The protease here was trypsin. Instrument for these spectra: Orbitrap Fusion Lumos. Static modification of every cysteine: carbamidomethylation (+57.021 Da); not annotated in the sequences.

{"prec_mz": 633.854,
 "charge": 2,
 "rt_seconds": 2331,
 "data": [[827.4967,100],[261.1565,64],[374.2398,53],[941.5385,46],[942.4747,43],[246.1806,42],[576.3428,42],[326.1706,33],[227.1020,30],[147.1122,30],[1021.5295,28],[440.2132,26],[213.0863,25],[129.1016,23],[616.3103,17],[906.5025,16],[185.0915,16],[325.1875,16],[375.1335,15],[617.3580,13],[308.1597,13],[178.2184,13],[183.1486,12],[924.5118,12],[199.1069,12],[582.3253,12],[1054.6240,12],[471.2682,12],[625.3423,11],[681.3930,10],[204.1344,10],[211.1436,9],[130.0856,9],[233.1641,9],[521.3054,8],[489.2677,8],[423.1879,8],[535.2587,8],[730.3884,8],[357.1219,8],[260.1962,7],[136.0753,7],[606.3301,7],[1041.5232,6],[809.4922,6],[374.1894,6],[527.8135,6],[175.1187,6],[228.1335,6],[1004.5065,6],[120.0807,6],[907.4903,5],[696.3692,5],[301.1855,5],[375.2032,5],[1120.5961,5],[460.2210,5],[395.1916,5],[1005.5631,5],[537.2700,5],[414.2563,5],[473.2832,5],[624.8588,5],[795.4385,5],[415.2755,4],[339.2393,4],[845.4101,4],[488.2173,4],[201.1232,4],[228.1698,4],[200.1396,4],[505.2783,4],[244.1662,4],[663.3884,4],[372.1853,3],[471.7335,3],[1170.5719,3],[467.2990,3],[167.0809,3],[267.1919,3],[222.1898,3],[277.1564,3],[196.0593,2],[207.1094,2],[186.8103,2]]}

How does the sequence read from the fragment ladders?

The 2+ precursor ion, m/z 633.854, has neutral mass 1265.693 Da.

y series, reading in from the C-terminus, initial value water plus a proton (19.018):
y1 147.1122: +128.0944 = K
y2 246.1806: +99.0684 = V
y4 489.2677: +243.0871 = a gap that fits D + Q, or E + N, or G + W (order open)
y5 617.3580: +128.0903 = K
y7 827.4967: +210.1387 = a gap that fits L/I + P (order open)
y8 941.5385: +114.0418 = N
y9 1054.6240: +113.0855 = L/I
Step from the final y ion to the whole peptide (MH+): 212.08 = a gap that fits D + P (order open)

The b series is read from the N-terminus and starts from a proton (1.007):
b2 213.0863: +212.0790 = a gap that fits D + P (order open)
b3 326.1706: +113.0843 = L/I
b4 440.2132: +114.0426 = N
b5 537.2700: +97.0568 = P
b? 906.5025: +369.2325 = a gap (residues unknown)
b? 1021.5295: +115.0270 = D
b? 1120.5961: +99.0666 = V
Beyond the last b ion, up to the whole peptide (MH+, less water): 128.09 = K

Given the precursor mass, the b ion at 537.2700 and the y ion at 617.3580 break bonds that are 113.08 apart: L/I
Given the precursor mass, the b ion at 906.5025 and the y ion at 489.2677 break bonds that are 128.06 apart: Q

That gives {212.0790}LNPLKQDVK; these steps do not settle the rest. I and L are not distinguished.

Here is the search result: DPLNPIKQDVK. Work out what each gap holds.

- DP: calculated 212.080, observed 212.0790
The peptide's calculated mass is 1265.698 Da.

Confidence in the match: firm
Marked peaks:
  129.1016 y1-H2O+
  130.0856 y1-NH3+
  147.1122 y1+
  183.1486 internal PL-CO
  185.0915 a2+
  200.1396 internal LN-CO
  211.1436 internal PL
  213.0863 b2+
  228.1335 internal LN
  228.1698 y2-H2O+
  246.1806 y2+
  308.1597 b3-H2O+
  325.1875 internal PLN
  326.1706 b3+
  339.2393 internal PIK
  372.1853 internal KQD
  414.2563 y7++
  423.1879 b4-NH3+
  440.2132 b4+
  467.2990 internal PIKQ
  471.2682 y8++
  489.2677 y4+
  527.8135 y9++
  537.2700 b5+
  576.3428 y10++
  582.3253 internal PIKQD
  617.3580 y5+
  625.3423 precursor-NH3++
  681.3930 internal PIKQDV
  809.4922 y7-H2O+
  827.4967 y7+
  906.5025 b8+
  924.5118 y8-NH3+
  941.5385 y8+
  1004.5065 b9-NH3+
  1021.5295 b9+
  1054.6240 y9+
  1120.5961 b10+